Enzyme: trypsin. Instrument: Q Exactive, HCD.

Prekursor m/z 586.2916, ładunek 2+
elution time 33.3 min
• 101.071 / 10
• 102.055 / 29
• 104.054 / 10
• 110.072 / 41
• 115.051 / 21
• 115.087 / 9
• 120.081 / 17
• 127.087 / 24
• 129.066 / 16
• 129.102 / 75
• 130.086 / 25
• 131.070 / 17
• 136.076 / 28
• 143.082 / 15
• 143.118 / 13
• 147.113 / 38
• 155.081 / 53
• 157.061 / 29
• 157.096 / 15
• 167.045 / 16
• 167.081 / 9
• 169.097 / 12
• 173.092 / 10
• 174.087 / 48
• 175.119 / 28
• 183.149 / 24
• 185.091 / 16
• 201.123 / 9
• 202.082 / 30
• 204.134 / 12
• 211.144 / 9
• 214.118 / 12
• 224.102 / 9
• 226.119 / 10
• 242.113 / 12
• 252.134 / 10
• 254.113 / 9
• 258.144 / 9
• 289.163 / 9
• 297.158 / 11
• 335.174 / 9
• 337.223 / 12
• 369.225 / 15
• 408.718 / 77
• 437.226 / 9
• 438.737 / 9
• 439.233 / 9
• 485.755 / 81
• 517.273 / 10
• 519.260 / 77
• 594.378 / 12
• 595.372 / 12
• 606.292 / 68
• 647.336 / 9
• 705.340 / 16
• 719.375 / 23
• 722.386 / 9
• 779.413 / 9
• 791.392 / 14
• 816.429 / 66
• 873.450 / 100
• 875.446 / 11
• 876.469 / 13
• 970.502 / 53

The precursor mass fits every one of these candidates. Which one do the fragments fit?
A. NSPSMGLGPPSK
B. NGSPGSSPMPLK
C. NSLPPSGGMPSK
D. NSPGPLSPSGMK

Answer D: NSPGPLSPSGMK. Ion matches (b and y): 6 for A, 3 for B, 5 for C and 12 for D.

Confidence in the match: 99%
Peak identities:
- y9, 873.450
- y10++, 485.755
- y5, 519.260
- y8++, 408.718
- y1-H2O, 129.102
- y6, 606.292
- y8, 816.429
- internal-PG, 155.081
- y10, 970.502
- a2, 174.087
- y1, 147.113
- b2, 202.082
- y1-NH3, 130.086
- internal-PL-CO, 183.149
- internal-PG-CO, 127.087
- y7, 719.375
- internal-SP, 185.091
- internal-SP-CO, 157.096
- internal-SPG, 242.113
- internal-PGP, 252.134
- M immonium, 104.054
- internal-PL, 211.144
- internal-SPG-H2O, 224.102
- y9++, 437.226
- internal-LS, 201.123
- y3, 335.174
- internal-SP-H2O, 167.081